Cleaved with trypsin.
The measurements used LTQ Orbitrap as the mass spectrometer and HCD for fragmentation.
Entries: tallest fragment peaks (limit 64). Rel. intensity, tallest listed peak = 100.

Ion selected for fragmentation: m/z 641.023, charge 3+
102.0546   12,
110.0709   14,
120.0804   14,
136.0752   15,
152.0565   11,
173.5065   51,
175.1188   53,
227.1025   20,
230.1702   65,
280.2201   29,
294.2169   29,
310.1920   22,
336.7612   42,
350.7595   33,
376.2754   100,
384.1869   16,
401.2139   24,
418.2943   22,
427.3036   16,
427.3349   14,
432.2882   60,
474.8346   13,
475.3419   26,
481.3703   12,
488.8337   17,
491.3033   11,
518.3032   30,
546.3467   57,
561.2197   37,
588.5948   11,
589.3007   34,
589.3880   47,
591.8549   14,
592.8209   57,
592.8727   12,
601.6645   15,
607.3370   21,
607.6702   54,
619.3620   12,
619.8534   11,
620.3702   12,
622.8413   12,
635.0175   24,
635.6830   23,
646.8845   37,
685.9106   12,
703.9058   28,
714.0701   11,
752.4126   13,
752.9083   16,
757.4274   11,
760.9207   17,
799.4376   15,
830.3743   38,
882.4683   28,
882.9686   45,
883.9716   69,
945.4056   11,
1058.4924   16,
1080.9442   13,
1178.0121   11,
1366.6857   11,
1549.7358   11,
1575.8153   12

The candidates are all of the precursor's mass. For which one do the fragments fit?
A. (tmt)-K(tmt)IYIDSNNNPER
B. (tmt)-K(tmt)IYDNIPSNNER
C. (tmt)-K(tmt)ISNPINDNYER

Choice A ((tmt)-K(tmt)IYIDSNNNPER). b and y ions matched to peaks: 13 for A, 6 for B and 3 for C.

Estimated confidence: very high
Fragment annotation:
* 175.1188 = y1
* 401.2139 = y3
* 830.3743 = y7
* 945.4056 = y8
* 1058.4924 = y9
* 294.2169 = b1^2
* 350.7595 = b2^2
* 432.2882 = b3^2
* 488.8337 = b4^2
* 546.3467 = b5^2
* 646.8845 = b7^2
* 703.9058 = b8^2
* 760.9207 = b9^2
* 384.1869 = y3-17
* 752.4126 = b9-17^2
* 635.0175 = precursor-18^3
* 102.0546 = imm(E)
* 136.0752 = imm(Y)
* 230.1702 = cleaved tag
* 752.9083 = b9-17^2 isotope